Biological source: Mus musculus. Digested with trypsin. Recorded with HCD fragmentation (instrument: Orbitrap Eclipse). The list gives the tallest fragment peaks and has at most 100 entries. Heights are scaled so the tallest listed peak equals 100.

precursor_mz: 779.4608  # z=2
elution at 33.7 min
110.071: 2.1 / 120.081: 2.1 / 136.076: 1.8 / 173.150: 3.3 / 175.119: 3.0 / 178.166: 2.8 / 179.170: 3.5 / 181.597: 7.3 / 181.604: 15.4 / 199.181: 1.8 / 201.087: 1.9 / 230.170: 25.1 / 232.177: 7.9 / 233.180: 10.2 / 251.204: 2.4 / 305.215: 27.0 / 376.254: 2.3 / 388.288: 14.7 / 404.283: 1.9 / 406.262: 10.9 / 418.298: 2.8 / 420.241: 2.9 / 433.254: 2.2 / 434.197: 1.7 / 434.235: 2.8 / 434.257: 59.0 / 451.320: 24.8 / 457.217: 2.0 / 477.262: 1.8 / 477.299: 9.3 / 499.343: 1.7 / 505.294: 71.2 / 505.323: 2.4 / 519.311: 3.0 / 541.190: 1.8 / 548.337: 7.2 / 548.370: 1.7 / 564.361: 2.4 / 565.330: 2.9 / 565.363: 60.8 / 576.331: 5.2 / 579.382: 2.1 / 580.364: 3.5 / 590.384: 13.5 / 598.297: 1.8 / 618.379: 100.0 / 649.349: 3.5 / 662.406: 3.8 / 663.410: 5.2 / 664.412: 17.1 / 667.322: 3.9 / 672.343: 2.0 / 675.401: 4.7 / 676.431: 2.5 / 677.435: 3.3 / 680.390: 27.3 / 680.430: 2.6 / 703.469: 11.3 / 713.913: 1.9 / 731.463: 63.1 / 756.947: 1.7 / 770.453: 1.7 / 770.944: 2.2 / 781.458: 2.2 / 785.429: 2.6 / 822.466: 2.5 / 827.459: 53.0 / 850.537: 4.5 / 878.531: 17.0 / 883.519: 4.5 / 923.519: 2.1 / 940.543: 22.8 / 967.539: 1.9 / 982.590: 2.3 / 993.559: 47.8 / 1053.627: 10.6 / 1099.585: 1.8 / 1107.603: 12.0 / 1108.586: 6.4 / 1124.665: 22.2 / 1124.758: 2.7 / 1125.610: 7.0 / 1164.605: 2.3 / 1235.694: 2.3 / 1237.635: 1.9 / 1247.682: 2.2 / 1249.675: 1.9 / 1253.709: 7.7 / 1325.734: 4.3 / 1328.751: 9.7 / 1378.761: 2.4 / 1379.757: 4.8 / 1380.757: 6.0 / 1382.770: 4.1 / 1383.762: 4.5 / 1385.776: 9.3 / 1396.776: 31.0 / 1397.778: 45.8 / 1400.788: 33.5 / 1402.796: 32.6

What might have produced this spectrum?
[TMTpro]-EALIFDNK[TMTpro] (secure)

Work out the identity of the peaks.
imm. F 120.081, cleaved tag 305.215, a1 406.262, b1 434.257, y1 451.320, a2 477.299, b2 505.294, y2-NH3 548.337, y2 565.363, a3 590.384, b3 618.379, y3 680.390, a4 703.469, b4 731.463, p-H2O++ 770.453, p-NH3++ 770.944, y4 827.459, a5 850.537, b5 878.531, y5-NH3 923.519, y5 940.543, b6 993.559, y6 1053.627, b7 1107.603, y7 1124.665

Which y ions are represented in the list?
y1, y2, y3, y4, y5, y6 and y7.